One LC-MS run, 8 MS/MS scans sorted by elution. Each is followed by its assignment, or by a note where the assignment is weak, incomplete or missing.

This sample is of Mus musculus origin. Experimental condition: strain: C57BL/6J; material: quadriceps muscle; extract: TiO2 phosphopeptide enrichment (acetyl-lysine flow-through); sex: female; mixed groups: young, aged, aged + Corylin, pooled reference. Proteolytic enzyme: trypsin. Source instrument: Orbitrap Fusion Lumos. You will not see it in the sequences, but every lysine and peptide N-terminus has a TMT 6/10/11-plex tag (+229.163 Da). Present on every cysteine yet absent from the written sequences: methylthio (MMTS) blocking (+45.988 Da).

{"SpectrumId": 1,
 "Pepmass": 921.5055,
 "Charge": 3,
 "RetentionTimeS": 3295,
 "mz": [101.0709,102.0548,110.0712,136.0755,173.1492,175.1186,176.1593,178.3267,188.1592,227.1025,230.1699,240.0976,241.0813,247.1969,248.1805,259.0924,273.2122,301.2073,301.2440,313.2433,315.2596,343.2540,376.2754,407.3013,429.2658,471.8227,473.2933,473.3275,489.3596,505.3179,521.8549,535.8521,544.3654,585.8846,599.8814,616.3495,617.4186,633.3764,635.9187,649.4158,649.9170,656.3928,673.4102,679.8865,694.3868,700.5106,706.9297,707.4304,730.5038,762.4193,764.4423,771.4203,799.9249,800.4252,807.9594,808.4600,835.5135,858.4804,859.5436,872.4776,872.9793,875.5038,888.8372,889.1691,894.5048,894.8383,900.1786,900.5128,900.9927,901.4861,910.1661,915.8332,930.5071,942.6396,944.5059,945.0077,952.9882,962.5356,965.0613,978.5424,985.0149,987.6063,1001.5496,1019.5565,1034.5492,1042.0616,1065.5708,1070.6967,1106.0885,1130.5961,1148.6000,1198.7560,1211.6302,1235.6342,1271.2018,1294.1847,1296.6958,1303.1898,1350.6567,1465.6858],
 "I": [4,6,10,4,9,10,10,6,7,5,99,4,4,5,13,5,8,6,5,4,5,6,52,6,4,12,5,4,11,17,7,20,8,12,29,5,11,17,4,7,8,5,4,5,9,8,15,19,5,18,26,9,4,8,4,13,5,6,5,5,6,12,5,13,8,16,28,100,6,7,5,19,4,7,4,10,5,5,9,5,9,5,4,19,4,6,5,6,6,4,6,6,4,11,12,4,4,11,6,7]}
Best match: IKLEQQVDDSEGSLEQEK
ID confidence: 75%
Lower-ranked matches: none
Neutral mass: 2761.495 Da
Peak identities:
101.0709 Q immonium
102.0548 E immonium
230.1699 cleaved tag
315.2596 a1
343.2540 b1
376.2754 y1
407.3013 b3 2+
471.8227 b4 2+
505.3179 y2
535.8521 b5 2+
599.8814 b6 2+
616.3495 y3-NH3
633.3764 y3
649.4158 b7 2+
649.9170 b7 2+ M+1
700.5106 b2
706.9297 b8 2+
707.4304 b8 2+ M+1
762.4193 y4
764.4423 b9 2+
807.9594 b10 2+
858.4804 y5-NH3
872.4776 b11 2+
872.9793 b11 2+ M+1
875.5038 y5
900.9927 b12 2+
915.8332 precursor-NH3 3+
942.6396 b4
944.5059 b13 2+
962.5356 y6
1001.5496 y7-H2O
1019.5565 y7
1065.5708 b15 2+
1070.6967 b5
1130.5961 y8-H2O
1148.6000 y8
1198.7560 b6
1235.6342 y9
1350.6567 y10
1465.6858 y11

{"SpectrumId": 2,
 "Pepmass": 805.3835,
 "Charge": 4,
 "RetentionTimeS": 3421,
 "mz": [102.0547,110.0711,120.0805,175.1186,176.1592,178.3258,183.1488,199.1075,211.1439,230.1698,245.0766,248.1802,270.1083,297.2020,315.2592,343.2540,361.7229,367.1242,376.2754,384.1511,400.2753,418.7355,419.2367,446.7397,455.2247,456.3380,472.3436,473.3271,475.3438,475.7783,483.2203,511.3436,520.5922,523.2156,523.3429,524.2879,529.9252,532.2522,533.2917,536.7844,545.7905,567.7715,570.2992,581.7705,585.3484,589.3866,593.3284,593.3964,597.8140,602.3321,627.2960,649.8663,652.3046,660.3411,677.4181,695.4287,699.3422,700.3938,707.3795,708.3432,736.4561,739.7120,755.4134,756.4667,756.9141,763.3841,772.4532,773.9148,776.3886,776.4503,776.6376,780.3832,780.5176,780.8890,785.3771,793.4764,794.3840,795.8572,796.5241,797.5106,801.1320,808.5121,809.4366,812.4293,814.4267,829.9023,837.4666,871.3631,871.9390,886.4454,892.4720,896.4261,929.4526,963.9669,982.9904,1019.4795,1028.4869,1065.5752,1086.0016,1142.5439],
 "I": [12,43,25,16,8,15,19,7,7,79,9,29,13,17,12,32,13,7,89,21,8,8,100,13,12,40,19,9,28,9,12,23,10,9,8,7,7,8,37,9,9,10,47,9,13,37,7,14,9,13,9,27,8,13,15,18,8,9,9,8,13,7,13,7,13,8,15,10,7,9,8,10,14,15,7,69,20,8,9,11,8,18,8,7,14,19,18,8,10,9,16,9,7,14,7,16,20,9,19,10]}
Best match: LLHEDLDES[Phospho]DDDVDEKLQ[Deamidated]PSPNR
ID confidence: 85%
Lower-ranked matches: none
Chemical formula: C127[13C]8H215N32[15N]2O54P
Taxon: Mus musculus
Neutral mass: 3217.505 Da
Peak identities:
102.0547 E immonium
110.0711 H immonium
175.1186 y1
230.1698 cleaved tag
297.2020 b3 2+
315.2592 a1
343.2540 b1
361.7229 b4 2+
419.2367 b5 2+
456.3380 b2
475.7783 b6 2+
524.2879 b7-H2O 2+
533.2917 b7 2+
570.2992 y5
585.3484 y8 2+
593.3964 b3
597.8140 b8 2+
602.3321 int. DEK
649.8663 y9 2+
699.3422 y6
707.3795 y10 2+
756.9141 y11 2+
780.8890 precursor-H3PO4 4+
801.1320 precursor-NH3 4+
812.4293 y7
814.4267 y12 2+
837.4666 b5
871.9390 y13 2+
929.4526 y14 2+
963.9669 y15-H3PO4 2+
1028.4869 y16-H3PO4 2+
1065.5752 b7
1086.0016 y17-H3PO4 2+
1142.5439 y18-H3PO4 2+

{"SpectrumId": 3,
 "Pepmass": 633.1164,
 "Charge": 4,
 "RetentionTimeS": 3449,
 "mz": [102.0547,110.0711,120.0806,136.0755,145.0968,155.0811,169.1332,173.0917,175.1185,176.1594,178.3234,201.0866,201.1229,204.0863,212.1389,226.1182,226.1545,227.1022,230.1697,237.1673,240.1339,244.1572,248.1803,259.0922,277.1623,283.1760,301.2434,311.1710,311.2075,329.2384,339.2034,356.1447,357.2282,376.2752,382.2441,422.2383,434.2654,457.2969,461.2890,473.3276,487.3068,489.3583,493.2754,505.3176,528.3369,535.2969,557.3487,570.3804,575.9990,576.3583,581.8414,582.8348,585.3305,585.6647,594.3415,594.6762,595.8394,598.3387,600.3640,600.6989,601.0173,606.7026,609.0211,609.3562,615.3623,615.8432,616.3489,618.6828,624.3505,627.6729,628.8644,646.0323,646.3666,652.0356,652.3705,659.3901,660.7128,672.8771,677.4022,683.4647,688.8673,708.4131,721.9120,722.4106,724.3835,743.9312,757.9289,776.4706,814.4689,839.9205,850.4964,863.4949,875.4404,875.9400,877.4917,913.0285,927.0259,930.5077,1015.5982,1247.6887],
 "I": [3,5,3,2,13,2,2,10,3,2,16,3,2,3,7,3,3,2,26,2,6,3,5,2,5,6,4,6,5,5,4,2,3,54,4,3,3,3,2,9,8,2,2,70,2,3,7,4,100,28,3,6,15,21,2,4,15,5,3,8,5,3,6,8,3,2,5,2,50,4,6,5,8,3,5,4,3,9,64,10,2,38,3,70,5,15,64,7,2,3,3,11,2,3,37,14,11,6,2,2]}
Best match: VLDRPGPPEGPVAIS[Dehydrated]GVTAEK
ID confidence: 85%
Lower-ranked matches: none
Chemical formula: C108[13C]8H191N27[15N]2O33
Taxon: Mus musculus
Neutral mass: 2528.436 Da
Peak identities:
102.0547 E immonium
145.0968 int. TA-CO
155.0811 int. PG
173.0917 int. TA
201.0866 int. AE
201.1229 int. VT
226.1182 int. S[Dehydrated]GV
227.1022 int. PE
230.1697 cleaved tag
240.1339 int. IS[Dehydrated]G
244.1572 y2-H2O 2+
301.2434 a1
311.1710 int. AIS[Dehydrated]G
329.2384 b1
339.2034 y4 2+
357.2282 b4 2+
376.2752 y1
434.2654 b6 2+
487.3068 y2-H2O
505.3176 y2
557.3487 b3
576.3583 y3
595.8394 b9 2+
624.3505 b10 2+
628.8644 precursor-NH3 4+
659.3901 y4-H2O
672.8771 b11 2+
677.4022 y4
722.4106 b12 2+
757.9289 b13 2+
776.4706 y5
814.4689 b14 2+
850.4964 b6-NH3
877.4917 b16 2+
927.0259 b17 2+
1015.5982 y8
1247.6887 b10

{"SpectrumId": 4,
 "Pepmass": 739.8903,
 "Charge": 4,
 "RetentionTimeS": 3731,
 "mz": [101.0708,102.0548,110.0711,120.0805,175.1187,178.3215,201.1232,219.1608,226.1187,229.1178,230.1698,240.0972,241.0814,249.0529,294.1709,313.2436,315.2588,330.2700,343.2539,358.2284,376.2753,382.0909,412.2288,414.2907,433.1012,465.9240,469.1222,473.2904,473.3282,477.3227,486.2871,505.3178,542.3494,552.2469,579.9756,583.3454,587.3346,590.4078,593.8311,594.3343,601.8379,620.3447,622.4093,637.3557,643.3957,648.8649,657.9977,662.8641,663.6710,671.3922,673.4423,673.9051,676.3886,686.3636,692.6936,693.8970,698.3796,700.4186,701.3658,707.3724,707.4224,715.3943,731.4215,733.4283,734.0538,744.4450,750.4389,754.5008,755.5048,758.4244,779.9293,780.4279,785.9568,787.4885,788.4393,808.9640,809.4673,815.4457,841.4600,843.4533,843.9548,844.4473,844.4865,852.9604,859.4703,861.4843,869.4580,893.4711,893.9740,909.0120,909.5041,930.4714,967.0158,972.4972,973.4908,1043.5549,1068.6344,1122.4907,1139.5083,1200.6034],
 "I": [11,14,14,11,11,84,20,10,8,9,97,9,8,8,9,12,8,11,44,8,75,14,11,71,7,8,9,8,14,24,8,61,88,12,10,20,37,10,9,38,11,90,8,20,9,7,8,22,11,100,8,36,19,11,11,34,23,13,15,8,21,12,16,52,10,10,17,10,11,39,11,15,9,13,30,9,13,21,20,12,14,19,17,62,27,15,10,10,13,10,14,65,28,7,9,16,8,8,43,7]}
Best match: QQTLDDLQAEEDKVNT[Phospho]LTK
ID confidence: 99%
Lower-ranked matches: none
Chemical formula: C115[13C]12H214N28[15N]3O46P
Neutral mass: 2955.532 Da
Peak identities:
101.0708 Q immonium
102.0548 E immonium
230.1698 cleaved tag
358.2284 b1
376.2753 y1
477.3227 y2
486.2871 b2
587.3346 b3
590.4078 y3
622.4093 y7-H3PO4 2+
671.3922 y7 2+
673.4423 y4-H3PO4
700.4186 b4
715.3943 precursor-H3PO4 4+
744.4450 y9-H3PO4 2+
787.4885 y5-H3PO4
808.9640 y10-H3PO4 2+
809.4673 y10-H3PO4 2+ M+1
815.4457 b5
844.4865 y11-H3PO4 2+
893.4711 y11 2+
893.9740 y11 2+ M+1
930.4714 b6
1043.5549 b7

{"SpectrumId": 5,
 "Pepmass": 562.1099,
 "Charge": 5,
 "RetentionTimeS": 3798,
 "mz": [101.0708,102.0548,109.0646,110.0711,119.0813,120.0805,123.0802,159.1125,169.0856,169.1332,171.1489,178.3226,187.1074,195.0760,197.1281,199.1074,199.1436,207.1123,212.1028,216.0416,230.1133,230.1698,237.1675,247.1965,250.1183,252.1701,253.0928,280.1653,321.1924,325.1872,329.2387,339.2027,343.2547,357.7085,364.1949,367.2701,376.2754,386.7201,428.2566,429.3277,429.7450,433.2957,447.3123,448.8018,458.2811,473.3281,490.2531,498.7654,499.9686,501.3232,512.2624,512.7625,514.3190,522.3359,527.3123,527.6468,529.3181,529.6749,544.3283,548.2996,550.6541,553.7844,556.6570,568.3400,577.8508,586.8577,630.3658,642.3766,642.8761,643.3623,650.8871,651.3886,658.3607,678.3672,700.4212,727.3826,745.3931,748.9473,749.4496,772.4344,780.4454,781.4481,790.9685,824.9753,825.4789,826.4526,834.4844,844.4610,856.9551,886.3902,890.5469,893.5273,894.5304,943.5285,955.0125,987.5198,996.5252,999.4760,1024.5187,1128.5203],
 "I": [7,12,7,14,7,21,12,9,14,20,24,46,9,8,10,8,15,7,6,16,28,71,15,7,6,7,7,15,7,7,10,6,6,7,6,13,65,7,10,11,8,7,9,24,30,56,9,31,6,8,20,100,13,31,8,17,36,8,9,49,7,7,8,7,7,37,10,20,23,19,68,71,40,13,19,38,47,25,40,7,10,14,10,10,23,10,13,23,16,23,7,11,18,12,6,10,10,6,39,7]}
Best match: VQ[Deamidated]AES[Phospho]VVVSTPVQEFYKK
ID confidence: 90%
Lower-ranked matches: none
Chemical formula: C117[13C]12H208N24[15N]3O39P
Taxon: Mus musculus
Neutral mass: 2805.513 Da
Peak identities:
101.0708 Q immonium
102.0548 E immonium
120.0805 F immonium
230.1698 cleaved tag
325.1872 int. PVQ
329.2387 b1
367.2701 y2 2+
376.2754 y1
448.8018 y3 2+
458.2811 b2
501.3232 a3
522.3359 y4 2+
529.3181 b3
577.8508 y5-H2O 2+
586.8577 y5 2+
630.3658 a4
642.3766 y6-NH3 2+
642.8761 y6-NH3 2+ M+1
650.8871 y6 2+
651.3886 y6 2+ M+1
658.3607 b4
700.4212 y7 2+
727.3826 b5-H3PO4
748.9473 y8 2+
749.4496 y8 2+ M+1
826.4526 b6-H3PO4

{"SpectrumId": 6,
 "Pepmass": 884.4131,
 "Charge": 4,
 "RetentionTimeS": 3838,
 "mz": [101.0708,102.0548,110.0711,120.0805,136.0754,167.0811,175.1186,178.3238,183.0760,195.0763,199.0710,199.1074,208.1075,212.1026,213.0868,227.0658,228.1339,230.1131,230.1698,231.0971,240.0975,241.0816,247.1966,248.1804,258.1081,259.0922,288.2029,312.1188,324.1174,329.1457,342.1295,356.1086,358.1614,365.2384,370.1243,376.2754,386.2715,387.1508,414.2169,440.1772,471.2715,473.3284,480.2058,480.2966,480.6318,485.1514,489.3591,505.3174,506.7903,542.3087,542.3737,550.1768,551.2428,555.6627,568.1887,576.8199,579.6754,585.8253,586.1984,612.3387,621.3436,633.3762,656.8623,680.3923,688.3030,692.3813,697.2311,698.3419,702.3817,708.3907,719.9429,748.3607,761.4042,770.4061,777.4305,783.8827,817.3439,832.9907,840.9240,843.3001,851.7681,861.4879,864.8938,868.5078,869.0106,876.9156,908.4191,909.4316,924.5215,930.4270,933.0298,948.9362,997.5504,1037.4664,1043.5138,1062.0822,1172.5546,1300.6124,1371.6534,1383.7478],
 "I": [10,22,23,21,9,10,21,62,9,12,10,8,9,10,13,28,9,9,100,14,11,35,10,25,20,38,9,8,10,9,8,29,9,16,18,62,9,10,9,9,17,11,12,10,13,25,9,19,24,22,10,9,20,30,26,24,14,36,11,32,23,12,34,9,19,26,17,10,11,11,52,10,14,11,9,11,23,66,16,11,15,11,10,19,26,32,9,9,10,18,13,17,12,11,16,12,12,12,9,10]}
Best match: RPAASSAAAASAAASSPAGGGGEAQELLEHCGVCR picked at isotope +3
ID confidence: 75%
Lower-ranked matches: RPAASSAAAASAAASSPAGGGGEAQ[Deamidated]ELLEHCGVCR picked at isotope +2 (10%)
The extra dalton could be deamidation or an isotope peak.
Taxon: Mus musculus
Neutral mass: 3533.623 Da (M+3 peak)
Peak identities for the leading candidate:
101.0708 Q immonium
102.0548 E immonium
110.0711 H immonium
175.1186 y1
230.1698 cleaved tag
324.1174 y2
386.2715 b1
471.2715 b8 2+
480.2058 y4
506.7903 b9 2+
542.3087 b10 2+
576.8199 b11-H2O 2+
585.8253 b11 2+
612.3387 b12-H2O 2+
621.3436 b12 2+
656.8623 b13 2+
692.3813 b14 2+
770.4061 b16-H2O 2+
1383.7478 b14

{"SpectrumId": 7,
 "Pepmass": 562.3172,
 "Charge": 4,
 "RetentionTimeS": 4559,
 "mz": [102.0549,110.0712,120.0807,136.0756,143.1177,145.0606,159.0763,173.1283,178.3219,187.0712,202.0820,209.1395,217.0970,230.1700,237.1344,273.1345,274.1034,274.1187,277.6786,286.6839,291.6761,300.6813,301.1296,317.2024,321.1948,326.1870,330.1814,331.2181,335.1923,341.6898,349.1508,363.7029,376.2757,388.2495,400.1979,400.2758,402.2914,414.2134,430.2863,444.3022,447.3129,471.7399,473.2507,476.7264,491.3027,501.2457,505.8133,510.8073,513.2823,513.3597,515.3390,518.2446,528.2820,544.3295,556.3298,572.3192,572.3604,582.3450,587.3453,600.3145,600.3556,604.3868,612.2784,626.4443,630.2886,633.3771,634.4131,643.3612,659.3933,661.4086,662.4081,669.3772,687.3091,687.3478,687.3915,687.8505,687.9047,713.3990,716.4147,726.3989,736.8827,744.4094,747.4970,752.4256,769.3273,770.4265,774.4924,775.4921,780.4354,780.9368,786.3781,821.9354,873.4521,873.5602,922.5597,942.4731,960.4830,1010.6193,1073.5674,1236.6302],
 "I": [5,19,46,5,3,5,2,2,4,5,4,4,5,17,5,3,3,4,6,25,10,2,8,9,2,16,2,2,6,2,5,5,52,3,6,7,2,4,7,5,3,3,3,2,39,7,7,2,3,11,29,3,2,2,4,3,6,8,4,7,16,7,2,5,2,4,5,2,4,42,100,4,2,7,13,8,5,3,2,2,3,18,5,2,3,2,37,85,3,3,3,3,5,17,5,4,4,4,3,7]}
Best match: SLS[Dehydrated]TSGESLYHVLGLDK
ID confidence: 60%
Lower-ranked matches: SLST[Dehydrated]SGESLYHVLGLDK (25%)
Positional isomers that this scan does not fully resolve.
Taxon: Mus musculus
Neutral mass: 2245.240 Da
Peak identities for the leading candidate:
102.0549 E immonium
110.0712 H immonium
136.0756 Y immonium
230.1700 cleaved tag
274.1034 int. SGE
317.2024 b1
376.2757 y1
400.1979 int. YHV
402.2914 a2
414.2134 int. LYH
430.2863 b2
491.3027 y2
501.2457 int. SLYH
505.8133 y7 2+
513.2823 int. LYHV
572.3604 a4
582.3450 b4-H2O
587.3453 y8 2+
600.3556 b4
604.3868 y3
659.3933 a5
661.4086 y4
669.3772 b5-H2O
687.3478 b11 2+
687.3915 b5
687.8505 b11 2+ M+1
716.4147 a6
726.3989 b6-H2O
736.8827 b12 2+
744.4094 b6
774.4924 y5
780.4354 y12 2+
780.9368 y12 2+ M+1
821.9354 b14 2+
873.4521 b7
873.5602 y6
942.4731 b8-H2O
960.4830 b8
1010.6193 y7
1073.5674 b9
1236.6302 b10

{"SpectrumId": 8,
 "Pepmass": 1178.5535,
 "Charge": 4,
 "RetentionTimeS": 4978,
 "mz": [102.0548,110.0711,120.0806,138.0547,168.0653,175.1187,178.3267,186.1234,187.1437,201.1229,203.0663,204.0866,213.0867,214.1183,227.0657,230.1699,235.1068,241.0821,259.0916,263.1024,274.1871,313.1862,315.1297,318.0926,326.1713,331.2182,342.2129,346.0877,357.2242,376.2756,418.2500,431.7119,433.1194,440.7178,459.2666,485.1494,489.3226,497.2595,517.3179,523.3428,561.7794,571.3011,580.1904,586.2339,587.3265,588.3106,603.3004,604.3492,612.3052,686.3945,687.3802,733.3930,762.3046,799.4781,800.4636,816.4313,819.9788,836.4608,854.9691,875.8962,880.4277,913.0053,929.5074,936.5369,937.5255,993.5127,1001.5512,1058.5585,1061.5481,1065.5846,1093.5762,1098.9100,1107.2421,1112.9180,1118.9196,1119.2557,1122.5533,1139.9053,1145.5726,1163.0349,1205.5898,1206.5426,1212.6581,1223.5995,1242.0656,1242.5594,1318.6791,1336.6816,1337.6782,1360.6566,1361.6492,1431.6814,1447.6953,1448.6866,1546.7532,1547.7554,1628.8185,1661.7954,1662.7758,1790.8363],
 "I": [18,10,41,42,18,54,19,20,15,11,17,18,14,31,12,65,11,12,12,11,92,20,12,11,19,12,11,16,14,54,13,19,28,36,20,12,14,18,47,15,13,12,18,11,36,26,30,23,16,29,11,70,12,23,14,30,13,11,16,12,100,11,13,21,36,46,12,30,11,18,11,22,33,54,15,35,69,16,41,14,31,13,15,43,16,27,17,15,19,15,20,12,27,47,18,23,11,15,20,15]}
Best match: TSVSEM[Oxidation]LETLSDDDFVNVASFNSNAQDVSCFQ[Deamidated]HLVQANVR picked at isotope +2
ID confidence: 30%
Lower-ranked matches: TSVSEM[Oxidation]LETLSDDDFVNVASFNSNAQDVSCFQHLVQAN[Deamidated]VR picked at isotope +2 (30%); TSVSEM[Oxidation]LETLSDDDFVNVASFNSNAQDVSCFQHLVQ[Deamidated]ANVR picked at isotope +2 (25%)
Taxon: Mus musculus
Neutral mass: 4710.185 Da (M+2 peak)
Peak identities for the leading candidate:
102.0548 E immonium
110.0711 H immonium
120.0806 F immonium
175.1187 y1
186.1234 int. VN-CO
201.1229 int. LS
203.0663 int. SD
214.1183 int. VN
230.1699 cleaved tag
235.1068 int. SF
263.1024 int. DF
274.1871 y2
313.1862 int. VNV
315.1297 int. AQD
318.0926 int. SDD
331.2182 b1
346.0877 int. DDD
418.2500 b2
433.1194 int. SDDD
459.2666 y4
489.3226 a3
517.3179 b3
587.3265 y5
604.3492 b4
686.3945 y6
733.3930 b5
799.4781 y7
816.4313 b6-CH4SO
880.4277 b6
936.5369 y8
993.5127 b7
1058.5585 b8-CH4SO
1065.5846 y9
1122.5533 b8
1205.5898 b9-H2O
1212.6581 y10
1223.5995 b9
1318.6791 b10-H2O
1336.6816 b10
1337.6782 b10 M+1
1361.6492 y11
1448.6866 y12
1547.7554 y13
1662.7758 y14
1790.8363 y15